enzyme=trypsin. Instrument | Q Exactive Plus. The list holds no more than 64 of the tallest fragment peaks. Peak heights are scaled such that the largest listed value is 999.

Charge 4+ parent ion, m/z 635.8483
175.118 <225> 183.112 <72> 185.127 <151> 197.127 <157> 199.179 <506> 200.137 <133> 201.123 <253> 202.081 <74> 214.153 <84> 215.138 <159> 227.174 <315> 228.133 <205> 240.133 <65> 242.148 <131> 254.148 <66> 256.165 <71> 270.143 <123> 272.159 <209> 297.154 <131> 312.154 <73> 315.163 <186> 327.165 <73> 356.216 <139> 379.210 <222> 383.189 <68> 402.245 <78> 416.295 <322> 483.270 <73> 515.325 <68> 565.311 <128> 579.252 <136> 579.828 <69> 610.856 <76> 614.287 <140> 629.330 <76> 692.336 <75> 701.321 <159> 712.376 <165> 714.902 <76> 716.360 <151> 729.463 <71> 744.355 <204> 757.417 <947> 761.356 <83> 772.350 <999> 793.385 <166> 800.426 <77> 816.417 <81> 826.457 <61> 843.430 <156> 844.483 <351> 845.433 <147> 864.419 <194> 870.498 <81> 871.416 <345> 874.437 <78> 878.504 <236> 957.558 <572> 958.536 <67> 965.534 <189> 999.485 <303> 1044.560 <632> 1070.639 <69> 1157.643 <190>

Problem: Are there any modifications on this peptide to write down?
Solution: Nope.

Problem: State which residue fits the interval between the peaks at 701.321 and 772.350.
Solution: The peaks are 71.029 apart, matching alanine (A) with residue mass 71.037.

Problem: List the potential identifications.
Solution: DLRNDSAVQLSALLSSLPEDIRK (confidence 0.99)

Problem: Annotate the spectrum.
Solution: 772.350: b7; 757.417: y6; 1044.560: y9; 871.416: b8; 416.295: y3; 999.485: b9; 201.123: a2; 379.210: y6^2; 272.159: internal-LSA; 228.133: internal-VQ; 744.355: a7; 1157.643: y10; 701.321: b6; 843.430: a8; 185.127: internal-AL; 614.287: b5; 200.137: y3-17^2; 242.148: internal-QL; 214.153: internal-QL-28; 870.498: y7; 714.902: y13^2; 254.148: internal-LSA-18; 826.457: y15-18^2
Probably co-isolated: LIGLAFDDPVATLEM[Oxidation]QR [z=3] - 175.118: y1; 227.174: b2; 579.252: y4; 692.336: y5; 793.385: y6; 845.433: b8; 864.419: y7